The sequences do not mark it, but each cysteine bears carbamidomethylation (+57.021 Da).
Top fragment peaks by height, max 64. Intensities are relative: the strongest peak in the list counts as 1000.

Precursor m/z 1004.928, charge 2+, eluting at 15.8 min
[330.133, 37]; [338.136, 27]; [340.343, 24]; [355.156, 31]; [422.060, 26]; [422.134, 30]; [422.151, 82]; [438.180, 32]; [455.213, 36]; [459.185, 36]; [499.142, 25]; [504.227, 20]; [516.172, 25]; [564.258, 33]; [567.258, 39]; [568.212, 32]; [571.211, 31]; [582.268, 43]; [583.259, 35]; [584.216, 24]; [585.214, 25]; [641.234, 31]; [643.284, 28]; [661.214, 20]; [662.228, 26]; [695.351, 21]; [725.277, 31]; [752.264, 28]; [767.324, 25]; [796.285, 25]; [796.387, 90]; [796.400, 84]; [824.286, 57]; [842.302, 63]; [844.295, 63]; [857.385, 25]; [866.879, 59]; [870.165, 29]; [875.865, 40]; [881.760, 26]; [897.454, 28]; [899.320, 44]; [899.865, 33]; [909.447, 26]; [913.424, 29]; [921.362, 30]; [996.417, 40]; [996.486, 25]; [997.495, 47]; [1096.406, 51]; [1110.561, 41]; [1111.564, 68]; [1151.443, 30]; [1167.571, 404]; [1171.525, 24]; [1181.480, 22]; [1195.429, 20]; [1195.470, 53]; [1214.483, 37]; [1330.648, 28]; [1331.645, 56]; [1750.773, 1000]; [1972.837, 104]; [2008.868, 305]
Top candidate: EEPCYYGNTVTLQCFK (0.99)
Calculated monoisotopic mass: 2007.8706 Da
Share of listed intensity explained: 61%
Cleavages seen: 8 of 15
Species: Mus musculus
Assignments: 1750.773: y14 | 1167.571: y10 | 2008.868: parent | 796.400: y6 | 842.302: b6 | 866.879: y14-H2O 2+ | 824.286: b6-H2O | 1195.470: b10-H2O | 1096.406: b9-H2O | 899.320: b7 | 582.268: y4 | 1110.561: y9 | 996.417: parent-NH3 2+ | 564.258: y4-H2O | 641.234: int PCYYG | 1330.648: y11 | 338.136: b3-H2O | 516.172: b4 | 584.216: int PCYY | 695.351: y5

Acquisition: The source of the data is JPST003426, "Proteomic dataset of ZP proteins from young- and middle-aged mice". Derived from Mus musculus. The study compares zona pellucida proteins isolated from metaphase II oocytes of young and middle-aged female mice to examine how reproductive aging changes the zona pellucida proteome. The proteins underwent trypsin digestion.